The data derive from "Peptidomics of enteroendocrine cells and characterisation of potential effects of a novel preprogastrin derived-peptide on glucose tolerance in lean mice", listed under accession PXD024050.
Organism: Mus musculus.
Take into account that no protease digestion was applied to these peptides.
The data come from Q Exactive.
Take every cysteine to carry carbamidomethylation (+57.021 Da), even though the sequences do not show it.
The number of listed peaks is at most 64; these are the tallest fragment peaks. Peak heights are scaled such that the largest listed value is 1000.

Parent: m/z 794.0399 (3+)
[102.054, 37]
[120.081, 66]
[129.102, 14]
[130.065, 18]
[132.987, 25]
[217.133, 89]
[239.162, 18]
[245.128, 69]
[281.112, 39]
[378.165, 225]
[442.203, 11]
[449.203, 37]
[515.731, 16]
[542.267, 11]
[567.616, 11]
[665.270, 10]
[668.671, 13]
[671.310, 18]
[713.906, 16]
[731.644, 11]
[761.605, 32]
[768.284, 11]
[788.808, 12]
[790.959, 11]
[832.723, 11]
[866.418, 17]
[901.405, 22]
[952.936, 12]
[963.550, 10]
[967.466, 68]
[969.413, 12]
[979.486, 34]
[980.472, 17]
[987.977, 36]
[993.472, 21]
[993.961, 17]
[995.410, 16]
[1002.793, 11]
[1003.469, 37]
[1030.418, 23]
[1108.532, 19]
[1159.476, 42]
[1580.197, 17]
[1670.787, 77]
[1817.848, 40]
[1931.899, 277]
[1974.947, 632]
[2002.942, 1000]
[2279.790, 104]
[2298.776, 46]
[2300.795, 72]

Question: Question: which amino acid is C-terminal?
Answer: Aspartate, written D.

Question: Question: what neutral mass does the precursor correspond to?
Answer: 2379.098 Da, i.e. (m/z − 1.00728) × 3.

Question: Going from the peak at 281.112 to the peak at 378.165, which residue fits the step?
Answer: The residue mass of proline (P) is 97.053, which matches the gap of 97.053.

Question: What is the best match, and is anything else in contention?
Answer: RGQAEETEEELEIRFNAPFD
Estimated confidence: very strong, 99%
Not ruled out: none

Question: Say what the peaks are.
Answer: 2002.942 is b17+, 1974.947 is a17+, 1931.899 is b16+, 378.165 is y3+, 217.133 is int(PF-CO), 1670.787 is b14+, 245.128 is int(PF), 120.081 is immonium F, 1159.476 is b10+, 1817.848 is b15+, 281.112 is y2+, 449.203 is y4+, 102.054 is immonium E, 979.486 is y8+, 901.405 is b8+, 993.472 is b17-NH3++, 1108.532 is y9+, 671.310 is b6+, 866.418 is y7+, 515.731 is b9++, 542.267 is b5+, 442.203 is b8-H2O++

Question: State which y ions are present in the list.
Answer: y2, y3, y4, y7, y8 and y9.

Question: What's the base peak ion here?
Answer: That peak, m/z 2002.942, is b17+: the first 17 residues (RGQAEETEEELEIRFNA), charge 1+.

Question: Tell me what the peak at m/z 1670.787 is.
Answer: It is b14+ at m/z 1670.787: the first 14 residues (RGQAEETEEELEIR), charge 1+.

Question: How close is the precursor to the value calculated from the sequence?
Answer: The theoretical value, m/z 794.0399, yields a relative error of 0.0 ppm.